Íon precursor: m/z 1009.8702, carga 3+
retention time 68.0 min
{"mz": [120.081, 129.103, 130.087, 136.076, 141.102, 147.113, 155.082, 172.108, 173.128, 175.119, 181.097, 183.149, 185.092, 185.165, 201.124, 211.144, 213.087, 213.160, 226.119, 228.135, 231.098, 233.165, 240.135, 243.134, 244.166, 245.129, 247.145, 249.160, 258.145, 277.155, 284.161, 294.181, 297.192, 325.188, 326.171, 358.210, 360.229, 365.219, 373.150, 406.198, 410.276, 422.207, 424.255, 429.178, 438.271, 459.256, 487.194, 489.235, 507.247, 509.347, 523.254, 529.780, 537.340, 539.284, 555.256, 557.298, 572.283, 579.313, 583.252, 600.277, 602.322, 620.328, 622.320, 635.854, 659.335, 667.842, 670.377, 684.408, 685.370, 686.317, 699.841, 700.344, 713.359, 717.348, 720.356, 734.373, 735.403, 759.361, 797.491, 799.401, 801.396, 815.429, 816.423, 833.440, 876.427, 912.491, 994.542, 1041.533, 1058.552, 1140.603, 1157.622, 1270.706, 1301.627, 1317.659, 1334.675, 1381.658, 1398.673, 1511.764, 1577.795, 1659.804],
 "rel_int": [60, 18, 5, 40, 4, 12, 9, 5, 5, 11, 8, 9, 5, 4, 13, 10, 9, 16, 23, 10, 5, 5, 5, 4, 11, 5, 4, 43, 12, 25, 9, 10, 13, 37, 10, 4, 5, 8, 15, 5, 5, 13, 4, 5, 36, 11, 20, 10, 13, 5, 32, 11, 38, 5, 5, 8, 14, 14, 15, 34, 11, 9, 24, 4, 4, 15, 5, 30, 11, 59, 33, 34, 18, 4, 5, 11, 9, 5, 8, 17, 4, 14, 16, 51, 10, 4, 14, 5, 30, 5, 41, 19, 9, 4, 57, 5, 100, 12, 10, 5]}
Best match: YIETLNVPGAVLVFLPGW(diox)NLIYTM(ox)QK, probability 85%; else something unlisted, probability 15%
Calculated monoisotopic mass: 3026.5827 Da; Backbone bonds with an ion: 18 of 25; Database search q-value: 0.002; Measured neutral mass: 3026.589 Da; Order not shown by the fragments: Y1-I2, P8-A10, V13-F14, G17-N19, M24-Q25
Peak identities:
- imm(F), 120.08
- y1-H2O, 129.10
- y1-NH3, 130.09
- imm(Y), 136.08
- y1, 147.11
- internal PG, 155.08
- internal LP-CO, 183.15
- internal VL-CO, 185.17
- internal LP, 211.14
- internal ET-H2O, 213.09
- internal VL, 213.16
- internal PGA, 226.12
- internal LN, 228.14
- internal ET, 231.10
- internal IE, 243.13
- internal VF, 247.15
- a2, 249.16
- y2-NH3, 258.15
- b2, 277.16
- internal VPGA, 325.19
- y3-CH4SO, 358.21
- internal LVF, 360.23
- internal PGW(diox), 373.15
- b3, 406.20
- y3, 422.21
- internal LNVP, 424.26
- internal PGAVL, 438.27
- y4-CH4SO, 459.26
- internal PGW(diox)N, 487.19
- b4-H2O, 489.24
- b4, 507.25
- y4, 523.25
- internal PGAVLV, 537.34
- internal PGW(diox)NL, 600.28
- b5-H2O, 602.32
- b5, 620.33
- y5-CH4SO, 622.32
- y11-CH4SO^2, 667.84
- y5, 686.32
- y11^2, 699.84
- y11^2 iso1, 700.34
- internal PGW(diox)NLI, 713.36
- b6-NH3, 717.35
- b6, 734.37
- y6-CH4SO, 735.40
- y6, 799.40
- b7-H2O, 815.43
- b7-NH3, 816.42
- b7, 833.44
- y7, 912.49
- b10-NH3, 1041.53
- b10, 1058.55
- b11-NH3, 1140.60
- b11, 1157.62
- b12, 1270.71
- y10, 1301.63
- y11-CH4SO, 1334.68
- y11-NH3, 1381.66
- y11, 1398.67
- y12, 1511.76

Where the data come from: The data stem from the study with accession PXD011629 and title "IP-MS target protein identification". Monoclonal antibodies were used to immunoprecipitate their target proteins from cell culture extracts, maize or zebrafish tissue lysates. The specific bands, identified by comparison with a negative antibody control on SDS-PAGE and Western blot, were excised and analysed by LC-MS/MS to identify the antigen. The sample: material: SDS-PAGE gel band of immunoprecipitate; treatment: immunoprecipitation with monoclonal antibody; extract: antibody pull-down, in-gel digest. Digested with trypsin. Fragmentation was done with HCD.